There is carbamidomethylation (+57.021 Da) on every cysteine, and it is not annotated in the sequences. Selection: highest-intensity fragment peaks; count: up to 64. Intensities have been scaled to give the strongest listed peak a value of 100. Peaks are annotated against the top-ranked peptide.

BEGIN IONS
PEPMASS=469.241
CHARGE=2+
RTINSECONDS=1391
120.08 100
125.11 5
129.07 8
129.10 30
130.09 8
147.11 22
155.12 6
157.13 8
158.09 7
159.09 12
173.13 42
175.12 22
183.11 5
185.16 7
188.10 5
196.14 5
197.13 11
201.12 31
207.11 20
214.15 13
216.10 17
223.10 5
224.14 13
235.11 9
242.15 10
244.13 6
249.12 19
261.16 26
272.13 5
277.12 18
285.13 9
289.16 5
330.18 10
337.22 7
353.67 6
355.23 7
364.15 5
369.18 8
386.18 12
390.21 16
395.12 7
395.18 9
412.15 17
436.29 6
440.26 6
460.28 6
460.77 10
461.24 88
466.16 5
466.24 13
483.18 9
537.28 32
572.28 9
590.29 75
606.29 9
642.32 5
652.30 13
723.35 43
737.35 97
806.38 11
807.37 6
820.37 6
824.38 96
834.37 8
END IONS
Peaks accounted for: 175.12 [y1] | 289.16 [y2] | 390.21 [y3] | 461.24 [y4] | 590.29 [y5] | 737.35 [y6] | 369.18 [y6++] | 824.38 [y7] | 201.12 [b2] | 158.09 [y1-NH3] | 272.13 [y2-NH3] | 572.28 [y5-H2O] | 806.38 [y7-H2O] | 807.37 [y7-NH3] | 183.11 [b2-H2O] | 330.18 [b3-H2O] | 173.13 [a2] | 188.10 [internal-TN-CO] | 207.11 [internal-SF-CO] | 216.10 [internal-TN] | 235.11 [internal-SF] | 249.12 [internal-FE-CO] | 277.12 [internal-FE] | 364.15 [internal-SFE] | 120.08 [imm F]
Sequence: LSFEATNR, near certain
Modified residues: none; Molecular formula: C40H64N12O14; Share of listed intensity explained: 62%; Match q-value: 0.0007; Taxon: Caenorhabditis elegans; Observed mass: 936.467 Da

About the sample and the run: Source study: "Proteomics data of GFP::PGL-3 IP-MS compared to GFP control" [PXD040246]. Source organism: Caenorhabditis elegans. The sample: material: embryos; treatment: heat stress (26 °C); extract: GFP-Trap immunoprecipitation. Digestion protease: trypsin. Run on Orbitrap Exploris 480, fragmented with HCD.